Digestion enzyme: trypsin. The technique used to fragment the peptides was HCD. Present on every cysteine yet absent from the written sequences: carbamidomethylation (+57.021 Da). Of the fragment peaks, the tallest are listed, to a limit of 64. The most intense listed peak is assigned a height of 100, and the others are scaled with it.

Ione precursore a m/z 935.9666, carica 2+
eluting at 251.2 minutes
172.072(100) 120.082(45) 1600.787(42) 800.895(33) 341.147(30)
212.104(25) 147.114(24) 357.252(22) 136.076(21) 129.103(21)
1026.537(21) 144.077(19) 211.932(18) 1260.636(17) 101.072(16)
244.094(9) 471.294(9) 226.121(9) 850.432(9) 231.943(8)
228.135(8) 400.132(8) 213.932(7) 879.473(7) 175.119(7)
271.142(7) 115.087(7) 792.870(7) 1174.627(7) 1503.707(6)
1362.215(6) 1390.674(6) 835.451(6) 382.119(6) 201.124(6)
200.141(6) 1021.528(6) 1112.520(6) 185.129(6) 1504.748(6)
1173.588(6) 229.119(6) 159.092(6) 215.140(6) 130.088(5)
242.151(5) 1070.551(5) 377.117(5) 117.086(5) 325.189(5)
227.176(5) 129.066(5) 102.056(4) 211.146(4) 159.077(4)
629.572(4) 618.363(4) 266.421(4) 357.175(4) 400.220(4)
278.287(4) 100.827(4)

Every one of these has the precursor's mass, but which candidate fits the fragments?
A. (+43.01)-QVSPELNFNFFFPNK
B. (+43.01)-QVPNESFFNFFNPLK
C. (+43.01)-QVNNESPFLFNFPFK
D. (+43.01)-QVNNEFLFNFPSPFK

Result: B, (+43.01)-QVPNESFFNFFNPLK.

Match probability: 0.99
Ions assigned:
147.114: y1
357.252: y3
471.294: y4
618.363: y5
879.473: y7
1026.537: y8
1260.636: y10
1600.787: y13
800.895: y13^2+
850.432: y14^2+
172.072: b1
271.142: b2
129.103: y1-H2O
130.088: y1-NH3
144.077: a1
211.146: int(PL)
212.104: int(PN)
244.094: int(NE)
325.189: int(NPL)
341.147: int(PNE)
101.072: imm(Q)
102.056: imm(E)
120.082: imm(F)